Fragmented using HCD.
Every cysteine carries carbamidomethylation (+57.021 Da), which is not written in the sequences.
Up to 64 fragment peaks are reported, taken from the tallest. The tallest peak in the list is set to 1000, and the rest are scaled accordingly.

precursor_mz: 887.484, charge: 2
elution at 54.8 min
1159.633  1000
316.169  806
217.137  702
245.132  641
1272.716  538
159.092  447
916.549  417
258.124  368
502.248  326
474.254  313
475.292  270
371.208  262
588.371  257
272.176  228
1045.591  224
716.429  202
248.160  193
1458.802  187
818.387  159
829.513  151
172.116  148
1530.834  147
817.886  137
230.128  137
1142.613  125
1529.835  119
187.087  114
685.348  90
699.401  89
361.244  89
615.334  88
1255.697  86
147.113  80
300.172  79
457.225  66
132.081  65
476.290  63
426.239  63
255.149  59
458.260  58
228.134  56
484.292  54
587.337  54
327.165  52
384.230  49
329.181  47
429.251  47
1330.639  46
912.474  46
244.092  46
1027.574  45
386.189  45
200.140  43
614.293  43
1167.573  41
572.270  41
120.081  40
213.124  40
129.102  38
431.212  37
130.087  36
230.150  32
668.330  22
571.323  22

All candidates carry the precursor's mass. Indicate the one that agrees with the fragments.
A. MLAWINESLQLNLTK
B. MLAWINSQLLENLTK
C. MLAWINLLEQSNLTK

MLAWINESLQLNLTK, candidate A.

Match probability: 0.99
Fragment ions:
1159.63 → y10
316.17 → b3
217.14 → a2
245.13 → b2
1272.72 → y11
159.09 → imm W
916.55 → y8
258.12 → internal AW
502.25 → b4
474.25 → a4
475.29 → y4
371.21 → internal LAW
588.37 → y5
272.18 → internal WI-28
1045.59 → y9
716.43 → y6
248.16 → y2
1458.80 → y12
829.51 → y7
1530.83 → y13+i
230.13 → internal AW-28
1142.61 → y10-17
1529.84 → y13
699.40 → y6-17
361.24 → y3
615.33 → b5
1255.70 → y11-17
147.11 → y1
300.17 → internal WI
458.26 → y4-17
228.13 → internal IN
484.29 → internal LAWI
587.34 → a5
329.18 → internal SLQ
244.09 → internal NE
1027.57 → y9-18
200.14 → internal IN-28
129.10 → y1-18
130.09 → y1-17
230.15 → y2-18